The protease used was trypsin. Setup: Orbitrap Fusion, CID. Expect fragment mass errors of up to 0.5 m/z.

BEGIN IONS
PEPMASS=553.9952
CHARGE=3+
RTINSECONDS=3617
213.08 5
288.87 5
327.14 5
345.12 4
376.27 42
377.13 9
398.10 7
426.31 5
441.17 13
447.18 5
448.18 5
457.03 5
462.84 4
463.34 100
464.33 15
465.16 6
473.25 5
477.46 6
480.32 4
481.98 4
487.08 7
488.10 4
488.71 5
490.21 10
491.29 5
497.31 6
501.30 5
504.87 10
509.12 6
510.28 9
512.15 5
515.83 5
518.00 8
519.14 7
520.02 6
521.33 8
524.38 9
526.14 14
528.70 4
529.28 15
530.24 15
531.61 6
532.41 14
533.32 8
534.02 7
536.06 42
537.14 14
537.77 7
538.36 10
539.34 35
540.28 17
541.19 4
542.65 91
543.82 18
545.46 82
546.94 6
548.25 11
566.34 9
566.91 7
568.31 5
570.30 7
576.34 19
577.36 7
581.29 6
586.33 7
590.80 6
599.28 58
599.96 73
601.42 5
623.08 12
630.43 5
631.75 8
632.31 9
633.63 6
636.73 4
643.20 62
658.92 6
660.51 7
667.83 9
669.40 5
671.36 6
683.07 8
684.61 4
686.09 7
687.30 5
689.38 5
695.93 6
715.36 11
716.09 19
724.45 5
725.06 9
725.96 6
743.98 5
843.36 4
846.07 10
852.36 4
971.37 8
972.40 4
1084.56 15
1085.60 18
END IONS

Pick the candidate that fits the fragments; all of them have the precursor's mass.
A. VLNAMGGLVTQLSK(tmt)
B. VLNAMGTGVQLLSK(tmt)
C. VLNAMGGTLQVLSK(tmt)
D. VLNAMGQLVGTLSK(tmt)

The answer is B, VLNAMGTGVQLLSK(tmt). Totals of matched b and y ions: 17 for A, 22 for B, 18 for C and 15 for D.

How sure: 0.99
Ion assignments:
* 213.08 = b2
* 327.14 = b3
* 376.27 = y1
* 377.13 = y1+i
* 463.34 = y2
* 464.33 = y2+i
* 529.28 = b5
* 542.65 = b11²⁺
* 548.25 = precursor-H2O³⁺
* 566.34 = y9²⁺
* 568.31 = b6-H2O
* 576.34 = y3
* 577.36 = y3+i
* 586.33 = b6
* 599.28 = b12²⁺
* 623.08 = y10-H2O²⁺
* 632.31 = y10²⁺
* 643.20 = b13²⁺
* 667.83 = y11²⁺
* 689.38 = y4
* 715.36 = y12-H2O²⁺
* 724.45 = y12²⁺
* 843.36 = b9
* 971.37 = b10
* 972.40 = b10+i
* 1084.56 = b11